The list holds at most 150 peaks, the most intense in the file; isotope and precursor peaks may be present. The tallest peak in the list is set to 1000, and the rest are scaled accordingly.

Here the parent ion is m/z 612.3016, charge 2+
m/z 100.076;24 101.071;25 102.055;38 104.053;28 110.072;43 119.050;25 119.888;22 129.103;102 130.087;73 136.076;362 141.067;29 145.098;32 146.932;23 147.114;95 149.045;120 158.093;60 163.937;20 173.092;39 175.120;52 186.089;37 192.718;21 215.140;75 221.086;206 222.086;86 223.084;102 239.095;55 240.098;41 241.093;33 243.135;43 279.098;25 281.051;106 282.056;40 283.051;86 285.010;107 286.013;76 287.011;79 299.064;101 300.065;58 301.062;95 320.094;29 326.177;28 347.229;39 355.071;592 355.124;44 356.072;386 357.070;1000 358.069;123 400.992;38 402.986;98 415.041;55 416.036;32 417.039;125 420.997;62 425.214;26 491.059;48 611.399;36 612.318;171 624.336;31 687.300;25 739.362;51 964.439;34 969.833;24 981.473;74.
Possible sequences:
1. LENQDNYSIK (99%)
Modifications: none | Formula: C52H82N14O20 | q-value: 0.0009 | Protein: [Pyruvate dehydrogenase [acetyl-transferring]]-phosphatase 2, mitochondrial (PTC6, P25646) | Protein positions: 40-49 | Organism: Saccharomyces cerevisiae | Neutral mass: 1222.589 Da
Peak labels:
* 147.114 = y(1)
* 347.229 = y(3)
* 624.336 = y(5)
* 739.362 = y(6)
* 981.473 = y(8)
* 243.135 = b(2)
* 129.103 = y(1)-H2O
* 130.087 = y(1)-NH3
* 425.214 = y(7)-H2O^2
* 964.439 = y(8)-NH3
* 215.140 = a(2)
* 101.071 = immonium Q
* 102.055 = immonium E
* 136.076 = immonium Y

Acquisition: Species of origin: Saccharomyces cerevisiae. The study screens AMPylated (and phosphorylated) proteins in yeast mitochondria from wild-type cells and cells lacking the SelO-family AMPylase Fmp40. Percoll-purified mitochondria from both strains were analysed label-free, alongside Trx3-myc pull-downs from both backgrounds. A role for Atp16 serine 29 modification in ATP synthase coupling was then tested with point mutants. Digestion of the proteins employed trypsin. The peptide ions were fragmented by HCD.